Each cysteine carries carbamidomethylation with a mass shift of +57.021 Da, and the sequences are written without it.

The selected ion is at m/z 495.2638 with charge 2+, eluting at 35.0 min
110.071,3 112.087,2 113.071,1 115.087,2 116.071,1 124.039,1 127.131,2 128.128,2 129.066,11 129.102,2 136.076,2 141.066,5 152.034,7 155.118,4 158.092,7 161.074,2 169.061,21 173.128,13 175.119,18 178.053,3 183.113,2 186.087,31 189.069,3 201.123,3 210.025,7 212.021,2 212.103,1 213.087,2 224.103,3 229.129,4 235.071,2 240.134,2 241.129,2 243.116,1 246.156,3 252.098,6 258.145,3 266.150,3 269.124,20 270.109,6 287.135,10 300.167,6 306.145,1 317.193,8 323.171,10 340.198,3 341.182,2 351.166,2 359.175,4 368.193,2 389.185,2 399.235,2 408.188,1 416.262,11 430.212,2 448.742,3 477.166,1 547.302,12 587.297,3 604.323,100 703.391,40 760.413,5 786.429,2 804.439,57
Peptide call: GQTVGMVAAR - almost certain, 99%
Formula: C40H72N14O13S | Calculated monoisotopic mass: 988.5124 Da | Intensity explained: 79% | Backbone bonds with an ion: 8 of 9 | Stretches of unproven order: G1-Q2
Assigned peaks:
y6: 604.323
y8: 804.439
y7: 703.391
b2: 186.087
b2-NH3: 169.061
b3-H2O: 269.124
y1: 175.119
TV-CO internal: 173.128
y5: 547.302
y4: 416.262
b3: 287.135
y3: 317.193
a2: 158.092
y3-NH3: 300.167
b3-NH3: 270.109
y2-NH3: 229.129
GMVA internal: 359.175
TVG internal: 258.145
y2: 246.156
y6-NH3: 587.297
GM internal: 189.069
TV internal: 201.123
y4-NH3: 399.235
TVG-H2O internal: 240.134
b4-H2O: 368.193
TV-H2O internal: 183.113
y8-H2O: 786.429
TVGM internal: 389.185
imm(R-NH3): 112.087
GM-CO internal: 161.074

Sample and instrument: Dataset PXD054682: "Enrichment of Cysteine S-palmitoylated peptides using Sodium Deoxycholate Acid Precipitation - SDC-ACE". The study's record names Acyrthosiphon pisum and Mus musculus. Sample conditions: material: tissue membrane protein fraction (pooled TMT mix of six tissues); tmt channels: kidney, heart, brain, liver, brown adipose tissue, white adipose tissue (2 replicates each), tissue mixture; extract: SDC-ACE enriched de-palmitoylated peptides; method: TMTpro labelling, high pH RP fractionation, Orbitrap Exploris 480, HCD; fraction: high pH fraction 01. Digestion enzyme: trypsin. The data were collected using HCD fragmentation.